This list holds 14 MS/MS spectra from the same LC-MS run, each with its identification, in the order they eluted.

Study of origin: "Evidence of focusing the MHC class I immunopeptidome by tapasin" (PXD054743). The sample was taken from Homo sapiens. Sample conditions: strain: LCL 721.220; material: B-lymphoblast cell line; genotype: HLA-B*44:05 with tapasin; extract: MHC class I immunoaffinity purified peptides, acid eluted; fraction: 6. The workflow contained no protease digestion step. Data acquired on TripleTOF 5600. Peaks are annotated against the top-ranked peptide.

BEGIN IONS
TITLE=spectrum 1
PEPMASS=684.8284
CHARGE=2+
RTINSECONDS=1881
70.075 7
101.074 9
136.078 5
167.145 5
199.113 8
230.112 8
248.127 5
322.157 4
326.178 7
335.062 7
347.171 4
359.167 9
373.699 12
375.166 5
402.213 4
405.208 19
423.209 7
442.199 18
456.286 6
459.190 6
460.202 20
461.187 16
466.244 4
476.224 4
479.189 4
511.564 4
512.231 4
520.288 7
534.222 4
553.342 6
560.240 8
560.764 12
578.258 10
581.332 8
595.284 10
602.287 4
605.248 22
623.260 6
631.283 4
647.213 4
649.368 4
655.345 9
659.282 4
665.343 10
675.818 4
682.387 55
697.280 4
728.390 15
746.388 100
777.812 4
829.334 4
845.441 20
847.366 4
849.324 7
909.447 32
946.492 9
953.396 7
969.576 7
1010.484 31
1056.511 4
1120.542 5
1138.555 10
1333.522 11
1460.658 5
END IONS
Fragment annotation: 746.388 -> y6; 682.387 -> y6-CH4SO; 909.447 -> y7; 1010.484 -> y8; 605.248 -> b5-H2O; 460.202 -> b4; 442.199 -> b4-H2O; 728.390 -> y6-H2O; 373.699 -> y6++; 1138.555 -> y9; 946.492 -> y8-CH4SO; 230.112 -> int QT; 520.288 -> y4; 623.260 -> b5; 1120.542 -> y9-H2O; 136.078 -> immonium Y; 675.818 -> prec-H2O++; 322.157 -> y2
Possible identities:
1. TEQTYPEVVRM[Oxidation], 0.99

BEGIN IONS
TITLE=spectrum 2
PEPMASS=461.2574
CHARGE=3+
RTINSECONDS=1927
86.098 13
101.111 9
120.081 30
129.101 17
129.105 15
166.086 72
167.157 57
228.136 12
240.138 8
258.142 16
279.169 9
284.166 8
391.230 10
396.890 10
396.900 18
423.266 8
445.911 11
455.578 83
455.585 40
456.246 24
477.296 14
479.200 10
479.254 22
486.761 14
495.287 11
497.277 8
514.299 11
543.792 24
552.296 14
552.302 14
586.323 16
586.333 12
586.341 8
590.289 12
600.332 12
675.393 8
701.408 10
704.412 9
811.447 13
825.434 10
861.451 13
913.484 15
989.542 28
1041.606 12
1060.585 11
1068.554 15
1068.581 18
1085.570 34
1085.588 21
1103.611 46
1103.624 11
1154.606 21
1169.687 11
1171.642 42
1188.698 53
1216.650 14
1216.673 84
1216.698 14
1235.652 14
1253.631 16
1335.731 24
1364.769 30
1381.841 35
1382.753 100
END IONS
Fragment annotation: 1216.673 -> b10; 455.578 -> prec-NH3+++; 166.086 -> y1; 1085.570 -> b9-H2O; 120.081 -> immonium F; 989.542 -> b8; 543.792 -> b9-NH3++; 258.142 -> b2; 1253.631 -> y10; 552.296 -> b9++; 1235.652 -> y10-H2O; 486.761 -> b8-NH3++; 861.451 -> b7; 86.098 -> immonium L/I; 600.332 -> b10-NH3++; 514.299 -> b4; 279.169 -> y2; 497.277 -> b4-NH3; 240.138 -> b2-H2O; 284.166 -> b5-H2O++
Possible identities:
1. KEQKAFEKNIF, 0.99

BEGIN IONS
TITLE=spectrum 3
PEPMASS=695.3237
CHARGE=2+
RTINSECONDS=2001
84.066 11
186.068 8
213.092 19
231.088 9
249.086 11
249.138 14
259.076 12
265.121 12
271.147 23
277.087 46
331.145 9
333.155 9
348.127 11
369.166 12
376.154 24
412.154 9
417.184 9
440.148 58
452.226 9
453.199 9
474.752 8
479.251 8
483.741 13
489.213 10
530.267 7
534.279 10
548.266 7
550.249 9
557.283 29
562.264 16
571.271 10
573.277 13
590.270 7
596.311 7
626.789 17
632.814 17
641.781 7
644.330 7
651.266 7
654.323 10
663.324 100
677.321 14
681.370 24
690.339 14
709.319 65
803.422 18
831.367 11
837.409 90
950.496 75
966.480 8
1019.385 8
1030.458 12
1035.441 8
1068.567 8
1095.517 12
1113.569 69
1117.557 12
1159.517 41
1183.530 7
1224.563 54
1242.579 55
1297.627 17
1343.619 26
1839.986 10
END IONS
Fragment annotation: 663.324 -> b5-H2O; 837.409 -> y6; 950.496 -> y7; 1113.569 -> y8; 709.319 -> y5; 440.148 -> b3; 1224.563 -> b9; 277.087 -> b2; 557.283 -> y8++; 376.154 -> b3-CH4SO; 562.264 -> y4-H2O; 483.741 -> b7++; 1095.517 -> b8; 259.076 -> b2-H2O; 249.086 -> a2; 412.154 -> a3; 966.480 -> b7; 548.266 -> b8++
Possible identities:
1. M[Oxidation]EYLKEREEF, 0.99

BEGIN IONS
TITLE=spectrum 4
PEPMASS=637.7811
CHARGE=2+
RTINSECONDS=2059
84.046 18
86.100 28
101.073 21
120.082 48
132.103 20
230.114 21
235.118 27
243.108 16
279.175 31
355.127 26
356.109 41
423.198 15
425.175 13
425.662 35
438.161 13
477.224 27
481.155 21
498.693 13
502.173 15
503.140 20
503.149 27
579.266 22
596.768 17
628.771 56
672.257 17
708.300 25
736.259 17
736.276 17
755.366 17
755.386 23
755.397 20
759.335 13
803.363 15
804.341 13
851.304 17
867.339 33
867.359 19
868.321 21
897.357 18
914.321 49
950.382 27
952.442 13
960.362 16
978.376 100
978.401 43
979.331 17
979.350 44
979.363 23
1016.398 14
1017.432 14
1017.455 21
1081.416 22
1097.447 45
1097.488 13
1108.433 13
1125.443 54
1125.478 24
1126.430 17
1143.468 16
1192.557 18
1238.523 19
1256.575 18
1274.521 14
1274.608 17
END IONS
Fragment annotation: 978.376 -> b8-H2O; 628.771 -> prec-H2O++; 1125.443 -> b9-H2O; 120.082 -> immonium F; 356.109 -> b3-NH3; 425.662 -> b7-H2O++; 279.175 -> y2; 86.100 -> immonium L/I; 477.224 -> int PHNQ; 355.127 -> b3-H2O; 755.386 -> y6; 979.363 -> b8-NH3; 868.321 -> b7; 1017.455 -> y8; 101.073 -> a1; 230.114 -> a2; 132.103 -> y1; 503.140 -> b4-NH3; 84.046 -> immonium E-H2O; 736.276 -> b6-H2O; 1126.430 -> b9-NH3; 851.304 -> b7-NH3; 1143.468 -> b9; 502.173 -> b4-H2O; 498.693 -> b8++
Possible identities:
1. QEDM[Oxidation]PHNQFI, 0.99

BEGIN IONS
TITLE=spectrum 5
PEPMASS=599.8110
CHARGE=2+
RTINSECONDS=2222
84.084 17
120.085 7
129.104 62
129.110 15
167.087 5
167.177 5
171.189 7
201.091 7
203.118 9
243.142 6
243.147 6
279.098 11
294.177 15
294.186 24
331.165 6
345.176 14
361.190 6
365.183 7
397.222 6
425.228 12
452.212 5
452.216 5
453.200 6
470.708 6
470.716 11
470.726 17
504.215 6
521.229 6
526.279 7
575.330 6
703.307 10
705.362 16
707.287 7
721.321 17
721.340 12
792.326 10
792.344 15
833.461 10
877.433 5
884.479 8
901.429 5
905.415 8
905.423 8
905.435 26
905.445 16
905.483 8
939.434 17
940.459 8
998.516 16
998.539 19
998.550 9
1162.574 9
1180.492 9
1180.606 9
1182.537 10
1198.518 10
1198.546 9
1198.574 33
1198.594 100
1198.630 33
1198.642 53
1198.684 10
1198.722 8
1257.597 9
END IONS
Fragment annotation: 905.435 -> b8; 998.539 -> y8; 721.321 -> b6; 294.177 -> y2; 792.344 -> b7; 703.307 -> b6-H2O; 884.479 -> y7; 201.091 -> b2; 575.330 -> y5-H2O
Possible identities:
1. AENKYDAIKF, 0.90

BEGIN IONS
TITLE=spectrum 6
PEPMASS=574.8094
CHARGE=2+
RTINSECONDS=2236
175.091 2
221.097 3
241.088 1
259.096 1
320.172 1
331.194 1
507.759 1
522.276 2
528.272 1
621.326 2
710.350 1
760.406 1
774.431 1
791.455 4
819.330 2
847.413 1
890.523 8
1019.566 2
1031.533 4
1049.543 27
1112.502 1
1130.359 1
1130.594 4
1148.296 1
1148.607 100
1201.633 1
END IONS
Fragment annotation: 1148.607 -> prec; 890.523 -> y7; 1031.533 -> b8; 1019.566 -> y8; 621.326 -> y5; 710.350 -> b6-H2O; 528.272 -> b4; 259.096 -> b2; 507.759 -> b8-NH3++; 760.406 -> y6-NH3
Possible identities:
1. EEIREAFRV, 0.90

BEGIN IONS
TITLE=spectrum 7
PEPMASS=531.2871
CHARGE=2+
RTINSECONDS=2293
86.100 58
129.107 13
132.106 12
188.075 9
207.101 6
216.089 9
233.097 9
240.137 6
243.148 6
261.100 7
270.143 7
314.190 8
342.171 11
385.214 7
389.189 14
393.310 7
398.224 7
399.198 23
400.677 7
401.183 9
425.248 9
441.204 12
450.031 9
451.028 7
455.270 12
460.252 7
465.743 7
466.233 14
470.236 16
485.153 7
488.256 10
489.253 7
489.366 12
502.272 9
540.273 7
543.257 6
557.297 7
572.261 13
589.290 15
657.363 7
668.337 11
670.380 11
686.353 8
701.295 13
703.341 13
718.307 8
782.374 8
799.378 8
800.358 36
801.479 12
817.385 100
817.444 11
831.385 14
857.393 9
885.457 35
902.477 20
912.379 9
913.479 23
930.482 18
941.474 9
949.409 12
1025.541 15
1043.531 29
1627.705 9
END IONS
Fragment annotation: 817.385 -> b8; 800.358 -> b8-NH3; 902.477 -> a9; 930.482 -> b9; 470.236 -> b4-H2O; 589.290 -> b5; 389.189 -> b3; 703.341 -> b7; 801.479 -> y8; 488.256 -> b4; 233.097 -> a2; 799.378 -> b8-H2O; 465.743 -> b9++; 400.677 -> b8-NH3++; 557.297 -> y6-NH3
Possible identities:
1. MEKVTGGNLL, 0.98

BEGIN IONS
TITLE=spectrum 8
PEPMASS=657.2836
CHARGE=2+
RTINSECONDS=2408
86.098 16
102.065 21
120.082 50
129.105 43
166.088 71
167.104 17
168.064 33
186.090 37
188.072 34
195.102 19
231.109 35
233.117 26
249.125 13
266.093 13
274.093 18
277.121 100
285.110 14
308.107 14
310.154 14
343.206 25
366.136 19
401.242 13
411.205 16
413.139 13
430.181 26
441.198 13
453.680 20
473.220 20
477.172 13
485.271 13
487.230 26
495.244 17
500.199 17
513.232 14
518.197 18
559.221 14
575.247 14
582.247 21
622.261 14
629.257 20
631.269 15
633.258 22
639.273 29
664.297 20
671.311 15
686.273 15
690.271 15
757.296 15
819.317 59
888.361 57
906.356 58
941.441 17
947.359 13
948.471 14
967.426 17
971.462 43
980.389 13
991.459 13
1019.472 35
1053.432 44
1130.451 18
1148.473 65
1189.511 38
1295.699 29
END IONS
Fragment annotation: 277.121 -> y2-H2O; 166.088 -> y1; 1148.473 -> b10; 819.317 -> b7; 906.356 -> b8; 120.082 -> immonium F; 633.258 -> b5; 453.680 -> b8++; 1130.451 -> b10-H2O; 495.244 -> y4; 86.098 -> immonium L/I; 690.271 -> b6
Possible identities:
1. MEKEDGESLEF, 0.98

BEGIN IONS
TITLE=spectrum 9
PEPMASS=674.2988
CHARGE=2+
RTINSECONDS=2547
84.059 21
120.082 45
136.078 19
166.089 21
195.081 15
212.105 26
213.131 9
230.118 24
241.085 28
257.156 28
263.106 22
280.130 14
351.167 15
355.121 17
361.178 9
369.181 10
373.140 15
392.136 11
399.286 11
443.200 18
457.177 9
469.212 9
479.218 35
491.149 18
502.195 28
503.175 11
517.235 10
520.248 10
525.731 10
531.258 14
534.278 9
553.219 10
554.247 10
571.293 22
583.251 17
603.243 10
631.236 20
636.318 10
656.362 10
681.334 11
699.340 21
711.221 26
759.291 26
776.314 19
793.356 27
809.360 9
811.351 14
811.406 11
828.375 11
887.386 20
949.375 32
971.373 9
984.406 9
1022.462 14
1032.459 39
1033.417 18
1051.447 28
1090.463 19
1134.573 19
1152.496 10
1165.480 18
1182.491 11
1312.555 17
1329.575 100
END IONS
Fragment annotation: 120.082 -> immonium F; 479.218 -> y7-H2O++; 502.195 -> b4-H2O; 241.085 -> b2-NH3; 1051.447 -> b8-NH3; 759.291 -> b6-H2O; 230.118 -> a2; 263.106 -> y2-NH3; 571.293 -> y4; 166.089 -> y1; 699.340 -> y5; 631.236 -> b5-H2O; 887.386 -> b7-H2O; 136.078 -> immonium Y; 1090.463 -> y8; 443.200 -> y3; 1165.480 -> b9-NH3; 355.121 -> b3-H2O; 583.251 -> b9-NH3++; 373.140 -> b3; 280.130 -> y2; 811.351 -> y6-NH3; 828.375 -> y6; 1182.491 -> b9; 503.175 -> b4-NH3; 525.731 -> b8-H2O++
Possible identities:
1. QEDFEQKYNF, 0.99

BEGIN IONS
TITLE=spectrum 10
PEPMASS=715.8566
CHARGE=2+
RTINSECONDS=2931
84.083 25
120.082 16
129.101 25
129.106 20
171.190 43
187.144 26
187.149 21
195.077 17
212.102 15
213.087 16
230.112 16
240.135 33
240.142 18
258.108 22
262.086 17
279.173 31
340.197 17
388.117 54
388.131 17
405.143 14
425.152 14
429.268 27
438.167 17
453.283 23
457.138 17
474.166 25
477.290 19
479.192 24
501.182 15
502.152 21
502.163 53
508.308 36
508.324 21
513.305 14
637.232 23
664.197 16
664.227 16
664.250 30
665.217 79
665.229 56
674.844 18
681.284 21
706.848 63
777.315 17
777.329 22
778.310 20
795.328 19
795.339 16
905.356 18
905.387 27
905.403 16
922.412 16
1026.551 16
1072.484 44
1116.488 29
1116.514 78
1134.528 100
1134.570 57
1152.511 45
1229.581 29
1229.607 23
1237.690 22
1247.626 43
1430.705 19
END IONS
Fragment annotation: 1134.528 -> b9-H2O; 706.848 -> prec-H2O++; 665.229 -> b5-NH3; 388.117 -> b3-NH3; 502.163 -> b4-NH3; 1247.626 -> b10-H2O; 508.308 -> y4; 279.173 -> y2; 664.250 -> b5-H2O; 905.387 -> b7-H2O; 777.329 -> b6-H2O; 258.108 -> b2; 778.310 -> b6-NH3; 1430.705 -> prec; 795.339 -> b6; 1026.551 -> y8; 120.082 -> immonium F; 230.112 -> a2; 501.182 -> b4-H2O; 405.143 -> b3
Possible identities:
1. QEM[Oxidation]NYIQKTLF, 0.99

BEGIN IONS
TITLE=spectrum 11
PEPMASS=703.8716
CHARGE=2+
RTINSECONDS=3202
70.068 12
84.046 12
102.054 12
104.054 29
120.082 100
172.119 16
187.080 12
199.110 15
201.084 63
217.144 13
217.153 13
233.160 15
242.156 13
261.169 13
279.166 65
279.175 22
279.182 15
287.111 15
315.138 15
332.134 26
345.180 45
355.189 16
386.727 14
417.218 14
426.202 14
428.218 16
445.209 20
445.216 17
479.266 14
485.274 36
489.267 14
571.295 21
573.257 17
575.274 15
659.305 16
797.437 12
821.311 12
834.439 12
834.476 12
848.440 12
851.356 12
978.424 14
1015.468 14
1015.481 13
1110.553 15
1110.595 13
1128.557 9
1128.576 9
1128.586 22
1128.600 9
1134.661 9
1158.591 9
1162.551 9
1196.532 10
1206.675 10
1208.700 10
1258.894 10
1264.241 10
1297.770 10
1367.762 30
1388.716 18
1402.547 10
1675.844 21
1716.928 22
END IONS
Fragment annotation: 120.082 -> immonium F; 279.166 -> y2; 201.084 -> b2; 104.054 -> immonium M; 332.134 -> b3; 445.209 -> b4; 1110.553 -> b10-H2O; 417.218 -> a4; 1015.481 -> b9; 834.476 -> y7; 102.054 -> immonium E; 1206.675 -> y10; 1128.576 -> b10
Possible identities:
1. AEMIQKGEQLFL, 0.98

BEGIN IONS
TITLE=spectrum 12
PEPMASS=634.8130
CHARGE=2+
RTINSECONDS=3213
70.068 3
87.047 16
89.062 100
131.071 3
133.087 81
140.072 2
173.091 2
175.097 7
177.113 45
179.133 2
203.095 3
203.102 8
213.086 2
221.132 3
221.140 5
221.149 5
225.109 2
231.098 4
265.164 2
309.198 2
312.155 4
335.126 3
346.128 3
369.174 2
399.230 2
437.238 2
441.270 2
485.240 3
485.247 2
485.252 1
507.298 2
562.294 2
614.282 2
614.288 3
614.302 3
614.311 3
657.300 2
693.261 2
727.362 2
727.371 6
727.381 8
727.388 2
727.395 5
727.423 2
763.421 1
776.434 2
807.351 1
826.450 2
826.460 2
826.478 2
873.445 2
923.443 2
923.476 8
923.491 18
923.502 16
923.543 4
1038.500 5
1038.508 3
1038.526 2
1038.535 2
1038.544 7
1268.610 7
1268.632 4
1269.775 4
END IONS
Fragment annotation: 923.502 -> y7; 203.102 -> a2; 727.381 -> y5; 231.098 -> b2; 346.128 -> b3; 614.288 -> y4; 826.450 -> y6; 923.443 -> b8-NH3; 1038.526 -> y8; 213.086 -> b2-H2O; 485.252 -> y3
Possible identities:
1. TEDPVLERYF, 0.90

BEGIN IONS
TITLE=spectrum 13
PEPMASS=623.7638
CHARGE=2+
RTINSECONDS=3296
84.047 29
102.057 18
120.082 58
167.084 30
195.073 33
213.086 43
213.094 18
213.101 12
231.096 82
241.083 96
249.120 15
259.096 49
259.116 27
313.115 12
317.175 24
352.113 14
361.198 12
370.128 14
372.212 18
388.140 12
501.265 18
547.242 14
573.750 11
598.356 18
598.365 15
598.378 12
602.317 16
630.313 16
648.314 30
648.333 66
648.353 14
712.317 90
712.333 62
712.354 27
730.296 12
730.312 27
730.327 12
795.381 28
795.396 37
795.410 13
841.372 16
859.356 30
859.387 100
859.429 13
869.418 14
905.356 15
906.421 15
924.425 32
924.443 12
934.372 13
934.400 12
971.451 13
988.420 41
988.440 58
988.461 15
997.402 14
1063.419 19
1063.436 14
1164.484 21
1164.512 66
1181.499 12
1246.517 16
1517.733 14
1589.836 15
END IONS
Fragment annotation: 859.387 -> y6; 241.083 -> b2-H2O; 712.317 -> y5; 231.096 -> a2; 988.440 -> y7; 120.082 -> immonium F; 259.096 -> b2; 795.396 -> y6-CH4SO; 730.312 -> b6-H2O; 1246.517 -> prec; 1063.436 -> b8-H2O; 370.128 -> b3-H2O; 547.242 -> int GRWM[Oxidation]; 361.198 -> int FGR; 934.400 -> b7; 388.140 -> b3
Possible identities:
1. EEEFGRWM[Oxidation]F, 0.99

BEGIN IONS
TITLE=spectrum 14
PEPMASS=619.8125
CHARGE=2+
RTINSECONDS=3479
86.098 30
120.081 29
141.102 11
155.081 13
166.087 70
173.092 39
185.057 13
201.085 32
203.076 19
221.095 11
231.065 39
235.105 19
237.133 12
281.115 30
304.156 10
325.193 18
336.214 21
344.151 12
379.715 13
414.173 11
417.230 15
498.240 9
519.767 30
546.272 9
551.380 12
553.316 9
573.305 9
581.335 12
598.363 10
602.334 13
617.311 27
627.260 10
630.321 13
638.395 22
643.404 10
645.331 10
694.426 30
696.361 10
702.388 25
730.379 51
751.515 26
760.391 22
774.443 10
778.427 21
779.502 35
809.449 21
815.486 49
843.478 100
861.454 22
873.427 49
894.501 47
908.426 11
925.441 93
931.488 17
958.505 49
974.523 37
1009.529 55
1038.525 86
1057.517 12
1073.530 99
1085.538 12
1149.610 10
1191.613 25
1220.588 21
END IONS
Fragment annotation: 843.478 -> b7; 1073.530 -> b9; 925.441 -> y7; 1038.525 -> y8; 166.087 -> y1; 1009.529 -> b9-CH4SO; 730.379 -> b6; 815.486 -> a7; 958.505 -> b8; 894.501 -> b8-CH4SO; 173.092 -> a2; 201.085 -> b2; 281.115 -> y2; 519.767 -> y8++; 86.098 -> immonium L/I; 120.081 -> immonium F; 617.311 -> b5; 760.391 -> y6-H2O; 417.230 -> int IM[Oxidation]R; 908.426 -> y7-NH3; 546.272 -> int EIM[Oxidation]R
Possible identities:
1. AEIM[Oxidation]RLLDDF, 0.99